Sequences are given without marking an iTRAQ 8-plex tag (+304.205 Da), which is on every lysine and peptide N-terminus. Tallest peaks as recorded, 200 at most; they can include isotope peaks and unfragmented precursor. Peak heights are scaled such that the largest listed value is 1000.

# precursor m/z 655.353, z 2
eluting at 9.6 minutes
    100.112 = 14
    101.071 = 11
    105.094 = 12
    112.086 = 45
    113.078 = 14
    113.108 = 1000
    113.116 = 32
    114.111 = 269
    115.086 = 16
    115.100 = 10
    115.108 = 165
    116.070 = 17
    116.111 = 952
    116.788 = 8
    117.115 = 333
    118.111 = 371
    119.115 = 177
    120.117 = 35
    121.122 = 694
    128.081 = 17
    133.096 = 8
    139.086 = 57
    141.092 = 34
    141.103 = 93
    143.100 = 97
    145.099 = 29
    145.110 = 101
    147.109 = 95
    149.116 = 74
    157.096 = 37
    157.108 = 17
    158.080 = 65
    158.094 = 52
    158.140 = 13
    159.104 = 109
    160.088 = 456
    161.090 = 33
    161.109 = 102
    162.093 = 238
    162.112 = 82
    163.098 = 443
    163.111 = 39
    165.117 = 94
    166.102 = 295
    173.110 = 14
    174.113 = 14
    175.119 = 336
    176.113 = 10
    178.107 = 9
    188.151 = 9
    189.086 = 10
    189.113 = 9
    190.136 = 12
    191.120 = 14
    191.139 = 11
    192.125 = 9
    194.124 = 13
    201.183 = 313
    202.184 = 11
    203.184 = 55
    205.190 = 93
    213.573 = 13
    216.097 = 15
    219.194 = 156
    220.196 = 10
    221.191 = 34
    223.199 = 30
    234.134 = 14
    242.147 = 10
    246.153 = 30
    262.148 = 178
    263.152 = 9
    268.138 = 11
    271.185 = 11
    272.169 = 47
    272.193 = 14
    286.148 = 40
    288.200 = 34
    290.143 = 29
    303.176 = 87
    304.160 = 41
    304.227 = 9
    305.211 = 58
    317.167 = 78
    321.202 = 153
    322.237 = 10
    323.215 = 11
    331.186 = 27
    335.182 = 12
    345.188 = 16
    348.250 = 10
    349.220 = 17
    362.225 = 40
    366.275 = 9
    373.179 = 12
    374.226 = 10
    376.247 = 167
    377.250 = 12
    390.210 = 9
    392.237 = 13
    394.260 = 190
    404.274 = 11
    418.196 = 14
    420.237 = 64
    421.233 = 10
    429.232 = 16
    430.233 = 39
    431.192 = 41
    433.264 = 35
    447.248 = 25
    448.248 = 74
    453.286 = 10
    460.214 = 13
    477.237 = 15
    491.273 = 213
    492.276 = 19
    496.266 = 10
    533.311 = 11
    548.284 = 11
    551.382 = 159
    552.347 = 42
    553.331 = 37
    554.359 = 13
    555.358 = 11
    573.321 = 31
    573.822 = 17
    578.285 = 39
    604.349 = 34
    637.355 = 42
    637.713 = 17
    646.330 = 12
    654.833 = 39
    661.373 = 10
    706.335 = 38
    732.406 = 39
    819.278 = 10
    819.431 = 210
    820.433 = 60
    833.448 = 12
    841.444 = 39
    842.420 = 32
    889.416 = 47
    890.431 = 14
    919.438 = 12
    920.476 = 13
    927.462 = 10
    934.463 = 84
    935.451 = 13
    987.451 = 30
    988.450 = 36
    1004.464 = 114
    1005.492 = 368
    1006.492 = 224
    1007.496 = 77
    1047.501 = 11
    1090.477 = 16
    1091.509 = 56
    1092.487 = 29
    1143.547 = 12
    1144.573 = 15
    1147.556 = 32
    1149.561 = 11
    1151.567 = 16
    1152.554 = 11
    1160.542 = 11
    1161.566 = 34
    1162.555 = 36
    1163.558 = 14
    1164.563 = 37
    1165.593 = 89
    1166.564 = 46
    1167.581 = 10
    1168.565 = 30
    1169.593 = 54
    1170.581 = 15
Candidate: ADLQTSSQR, 99%
Mods: only the fixed ones; Formula: C46[13C]7H92N17[15N]O20; Calculated monoisotopic mass: 1308.6940 Da; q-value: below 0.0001; Stretches of unproven order: none
Peak assignments:
ion	m/z
y1+	175.12
y2+	303.18
y3+	390.21
y4+	477.24
y5+	578.29
y6+	706.34
y7+	819.43
y8+	934.46
b1+	376.25
b2+	491.27
b3+	604.35
b4+	732.41
b5+	833.45
b6+	920.48
y1-H2O+	157.11
y1-NH3+	158.09
y2-NH3+	286.15
y3-NH3+	373.18
y4-NH3+	460.21
a1+	348.25
immonium Q	101.07
immonium R-NH3	112.09
tag ion	305.21
tag reporter	113.11
tag reporter	113.12
tag reporter	114.11
tag reporter	115.11
tag reporter	116.11
tag reporter	117.12
tag reporter	118.11
tag reporter	119.12
tag reporter	120.12
tag reporter	121.12
b1+ M+1	377.25
b2+ M+1	492.28
y7+ M+1	820.43

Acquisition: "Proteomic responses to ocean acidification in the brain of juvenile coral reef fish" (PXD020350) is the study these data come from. Source organism: Acanthochromis polyacanthus. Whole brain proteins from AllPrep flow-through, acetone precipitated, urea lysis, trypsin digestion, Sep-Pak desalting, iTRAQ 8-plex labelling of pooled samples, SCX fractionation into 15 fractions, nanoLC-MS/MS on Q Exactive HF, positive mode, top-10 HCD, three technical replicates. Sample details: material: whole brain; time: juvenile, 5 weeks old; extract: protein, tryptic peptides, SCX fractionated; mixed channels: control and elevated CO2 (short-term, long-term, inter-generational) for sensitive and tolerant parental phenotypes. Enzyme used for proteolysis: trypsin. Which instrument? Q Exactive HF.